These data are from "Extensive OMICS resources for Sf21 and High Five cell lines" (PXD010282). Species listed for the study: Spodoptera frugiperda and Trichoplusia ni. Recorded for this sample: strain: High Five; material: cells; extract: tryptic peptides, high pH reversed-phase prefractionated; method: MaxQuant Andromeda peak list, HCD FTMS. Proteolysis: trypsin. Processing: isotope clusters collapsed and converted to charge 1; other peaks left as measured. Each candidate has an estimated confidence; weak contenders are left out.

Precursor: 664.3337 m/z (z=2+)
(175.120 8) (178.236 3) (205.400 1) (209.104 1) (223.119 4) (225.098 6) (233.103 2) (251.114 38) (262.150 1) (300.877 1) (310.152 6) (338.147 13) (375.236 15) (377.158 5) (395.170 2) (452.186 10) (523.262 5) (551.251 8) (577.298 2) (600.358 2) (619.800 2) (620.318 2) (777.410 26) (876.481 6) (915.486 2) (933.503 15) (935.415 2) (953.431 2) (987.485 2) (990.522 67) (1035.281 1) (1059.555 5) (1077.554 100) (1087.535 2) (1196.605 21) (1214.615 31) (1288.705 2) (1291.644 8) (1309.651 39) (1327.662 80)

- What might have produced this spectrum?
  (ac)-AHSGGVLSSDISR
Chance of being right: 0.99
Alternatives: n/a

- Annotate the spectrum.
  y1 (175.120); a2 (223.119); internal-HS (225.098); b2-H2O (233.103); b2 (251.114); y2 (262.150); a3 (310.152); b3 (338.147); y3 (375.236); b4-H2O (377.158); b4 (395.170); b5 (452.186); y5 (577.298); y7 (777.410); y8 (876.481); y9-H2O (915.486); y9 (933.503); b10-H2O (935.415); b10 (953.431); y10 (990.522); y11-H2O (1059.555); y11 (1077.554); y12-H2O (1196.605); y12 (1214.615); prec (1327.662)

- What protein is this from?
  Mitogen-activated protein kinase kinase kinase kinase (LOC118276807, A0A9R0DY66, Spodoptera frugiperda), residues 2 to 14 (not unique: other genes encoding it, 1).

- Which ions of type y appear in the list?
  y1, y2, y3, y5, y7, y8, y9, y10, y11 and y12.

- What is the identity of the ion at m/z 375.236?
  Ion y3 is the peak at m/z 375.236: the last 3 residues (ISR), charge 1+.

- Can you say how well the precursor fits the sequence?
  Compared with the calculated m/z (664.3337), the error amounts to 0.0 ppm.